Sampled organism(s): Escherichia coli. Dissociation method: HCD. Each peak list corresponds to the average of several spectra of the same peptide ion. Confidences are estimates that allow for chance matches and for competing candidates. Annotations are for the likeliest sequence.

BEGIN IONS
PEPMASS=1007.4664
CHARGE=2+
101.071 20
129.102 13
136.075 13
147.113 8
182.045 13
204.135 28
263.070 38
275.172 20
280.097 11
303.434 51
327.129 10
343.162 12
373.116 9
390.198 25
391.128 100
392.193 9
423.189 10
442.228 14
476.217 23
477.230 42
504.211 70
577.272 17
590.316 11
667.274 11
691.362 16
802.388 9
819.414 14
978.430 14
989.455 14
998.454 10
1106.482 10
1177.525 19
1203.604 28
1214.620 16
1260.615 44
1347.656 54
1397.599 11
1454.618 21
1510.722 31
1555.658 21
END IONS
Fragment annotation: y1 (147.113); y2 (204.135); y3 (275.172); y4 (390.198); y5 (477.230); y6 (590.316); y7 (691.362); y8 (819.414); y12 (1203.604); y13 (1260.615); y14 (1347.656); y15 (1510.722); b2 (263.070); b3 (391.128); b4 (504.211); b5 (667.274); y1-H2O (129.102); y8-NH3 (802.388); b3-CH4SO (327.129); b3-H2O (373.116); a4 (476.217); prec-H2O(2+) (998.454); immonium Q (101.071); immonium Y (136.075)
Candidate peptides:
* DM(+15.99)QLYSGPVGMQTLSN(+0.98)AGK: 0.99
Modifications: oxidation on M2 and deamidation on N16
Monoisotopic mass: 2012.9183 Da
Order taken from the database: D1-M2, P8-M11